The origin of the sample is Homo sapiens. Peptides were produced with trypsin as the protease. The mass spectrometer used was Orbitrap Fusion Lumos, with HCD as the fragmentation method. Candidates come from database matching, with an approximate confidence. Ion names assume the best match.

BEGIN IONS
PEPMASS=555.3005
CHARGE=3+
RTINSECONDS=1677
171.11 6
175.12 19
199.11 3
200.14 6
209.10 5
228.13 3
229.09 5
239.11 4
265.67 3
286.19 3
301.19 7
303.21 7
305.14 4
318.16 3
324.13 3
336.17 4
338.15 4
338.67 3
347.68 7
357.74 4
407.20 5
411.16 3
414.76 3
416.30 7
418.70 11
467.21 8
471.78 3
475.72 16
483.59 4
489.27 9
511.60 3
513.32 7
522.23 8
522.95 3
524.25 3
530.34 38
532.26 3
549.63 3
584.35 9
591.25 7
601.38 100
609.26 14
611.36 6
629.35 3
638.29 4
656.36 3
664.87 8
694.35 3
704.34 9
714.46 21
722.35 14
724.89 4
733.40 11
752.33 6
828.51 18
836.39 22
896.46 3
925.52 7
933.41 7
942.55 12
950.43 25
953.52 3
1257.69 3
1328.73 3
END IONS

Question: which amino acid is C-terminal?
Arginine [R].

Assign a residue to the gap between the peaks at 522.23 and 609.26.
It works out to 87.03, which fits serine (S) (residue mass 87.03).

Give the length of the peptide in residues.
Number of residues: 15.

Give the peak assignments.
a2: 171.11
y1: 175.12
b2: 199.11
y3-NH3^2+: 200.14
HA internal: 209.10
LN internal: 228.13
NN internal: 229.09
TH internal: 239.11
y4^2+: 265.67
y2-NH3: 286.19
y5^2+: 301.19
y2: 303.21
b6^2+: 305.14
b3-H2O: 318.16
HAD internal: 324.13
b3: 336.17
y6^2+: 357.74
b4: 407.20
HADS internal: 411.16
y7^2+: 414.76
y3: 416.30
b8^2+: 418.70
b9-NH3^2+: 467.21
y8^2+: 471.78
b9^2+: 475.72
y13^3+: 489.27
y4-NH3: 513.32
b5: 522.23
y14^3+: 522.95
y4: 530.34
b10^2+: 532.26
parent-NH3^3+: 549.63
y5-NH3: 584.35
b6-H2O: 591.25
y5: 601.38
b6: 609.26
y11^2+: 629.35
y12-NH3^2+: 656.36
y12^2+: 664.87
a7: 694.35
b7-H2O: 704.34
y6: 714.46
b7: 722.35
y13-NH3^2+: 724.89
y13^2+: 733.40
y7: 828.51
b8: 836.39
y8-NH3: 925.52
b9-NH3: 933.41
y8: 942.55
b9: 950.43
y11: 1257.69
y12: 1328.73

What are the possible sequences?
PTHADSLNNLANIKR [high]